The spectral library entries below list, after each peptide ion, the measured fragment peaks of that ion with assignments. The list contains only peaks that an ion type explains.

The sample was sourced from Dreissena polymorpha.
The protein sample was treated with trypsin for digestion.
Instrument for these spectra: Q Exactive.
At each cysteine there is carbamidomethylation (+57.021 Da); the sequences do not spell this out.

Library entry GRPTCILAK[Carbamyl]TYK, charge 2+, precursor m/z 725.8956
129.102, 100 [y1-H2O+]; 130.086, 29 [y1-NH3+]; 136.076, 48 [imm. Y]; 147.113, 43 [y1+]; 197.104, 32 [b2-NH3+];
214.131, 22 [b2+]; 292.165, 5 [y2-H2O+]; 310.176, 44 [y2+]; 399.717, 6 [b7++]; 411.225, 27 [y3+];
685.346, 12 [b6+]; 717.384, 34 [precursor-NH3++]; 770.432, 6 [a7+]; 798.432, 23 [b7+]; 841.466, 12 [a8+];
869.466, 35 [b8+]; 1023.540, 10 [b9-NH3+]; 1040.557, 11 [b9+]; 1124.599, 5 [b10-NH3+]; 1141.604, 13 [b10+]
Chance of being right: 90%